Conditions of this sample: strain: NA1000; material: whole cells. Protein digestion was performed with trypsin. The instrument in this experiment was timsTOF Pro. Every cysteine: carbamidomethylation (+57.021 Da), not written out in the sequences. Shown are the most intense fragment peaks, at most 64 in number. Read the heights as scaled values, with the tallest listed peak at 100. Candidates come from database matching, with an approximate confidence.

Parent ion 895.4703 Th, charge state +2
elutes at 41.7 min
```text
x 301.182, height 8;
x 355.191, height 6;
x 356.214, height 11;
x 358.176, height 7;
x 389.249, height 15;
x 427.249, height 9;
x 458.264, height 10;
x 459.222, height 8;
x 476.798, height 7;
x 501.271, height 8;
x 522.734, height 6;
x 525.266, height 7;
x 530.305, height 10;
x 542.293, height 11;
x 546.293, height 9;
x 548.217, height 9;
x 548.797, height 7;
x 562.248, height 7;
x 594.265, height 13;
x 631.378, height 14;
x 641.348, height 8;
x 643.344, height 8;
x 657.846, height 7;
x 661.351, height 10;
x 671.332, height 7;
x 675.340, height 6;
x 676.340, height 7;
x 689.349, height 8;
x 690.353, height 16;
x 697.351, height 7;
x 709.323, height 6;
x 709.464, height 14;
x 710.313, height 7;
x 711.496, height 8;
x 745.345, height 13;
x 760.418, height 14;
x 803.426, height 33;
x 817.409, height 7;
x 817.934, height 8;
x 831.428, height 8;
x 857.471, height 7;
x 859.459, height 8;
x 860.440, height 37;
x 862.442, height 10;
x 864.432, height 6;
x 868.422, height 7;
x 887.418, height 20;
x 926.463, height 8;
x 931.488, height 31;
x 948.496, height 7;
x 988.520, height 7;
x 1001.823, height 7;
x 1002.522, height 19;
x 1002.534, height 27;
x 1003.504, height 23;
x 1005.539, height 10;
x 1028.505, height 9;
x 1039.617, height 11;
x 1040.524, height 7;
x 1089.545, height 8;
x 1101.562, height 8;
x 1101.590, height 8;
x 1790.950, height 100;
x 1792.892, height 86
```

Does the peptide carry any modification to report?
None.

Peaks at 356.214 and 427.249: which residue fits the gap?
The spacing of 71.035 matches alanine (A), whose residue mass is 71.037.

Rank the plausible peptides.
LLEADFVAAGGDLETIR, high, 99%

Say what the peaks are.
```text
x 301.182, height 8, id ?;
x 355.191, height 6, id ?;
x 356.214, height 11, id b3;
x 358.176, height 7, id ?;
x 389.249, height 15, id y3;
x 427.249, height 9, id b4;
x 458.264, height 10, id ?;
x 459.222, height 8, id ?;
x 476.798, height 7, id ?;
x 501.271, height 8, id y4-NH3;
x 522.734, height 6, id ?;
x 525.266, height 7, id ?;
x 530.305, height 10, id ?;
x 542.293, height 11, id y11-H2O^2+;
x 546.293, height 9, id ?;
x 548.217, height 9, id ?;
x 548.797, height 7, id ?;
x 562.248, height 7, id ?;
x 594.265, height 13, id ?;
x 631.378, height 14, id y5;
x 641.348, height 8, id ?;
x 643.344, height 8, id ?;
x 657.846, height 7, id ?;
x 661.351, height 10, id ?;
x 671.332, height 7, id b6-H2O;
x 675.340, height 6, id ?;
x 676.340, height 7, id ?;
x 689.349, height 8, id b6;
x 690.353, height 16, id ?;
x 697.351, height 7, id ?;
x 709.323, height 6, id ?;
x 709.464, height 14, id ?;
x 710.313, height 7, id ?;
x 711.496, height 8, id ?;
x 745.345, height 13, id ?;
x 760.418, height 14, id ?;
x 803.426, height 33, id y7;
x 817.409, height 7, id ?;
x 817.934, height 8, id ?;
x 831.428, height 8, id ?;
x 857.471, height 7, id ?;
x 859.459, height 8, id b8;
x 860.440, height 37, id y8;
x 862.442, height 10, id ?;
x 864.432, height 6, id ?;
x 868.422, height 7, id ?;
x 887.418, height 20, id ?;
x 926.463, height 8, id ?;
x 931.488, height 31, id y9;
x 948.496, height 7, id ?;
x 988.520, height 7, id ?;
x 1001.823, height 7, id ?;
x 1002.522, height 19, id y10;
x 1002.534, height 27, id ?;
x 1003.504, height 23, id ?;
x 1005.539, height 10, id ?;
x 1028.505, height 9, id ?;
x 1039.617, height 11, id ?;
x 1040.524, height 7, id ?;
x 1089.545, height 8, id ?;
x 1101.562, height 8, id ?;
x 1101.590, height 8, id y11;
x 1790.950, height 100, id ?;
x 1792.892, height 86, id ?
```

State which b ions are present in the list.
b3, b4, b6 and b8.

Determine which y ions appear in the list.
y3, y5, y7, y8, y9, y10 and y11.

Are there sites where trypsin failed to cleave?
No site was missed.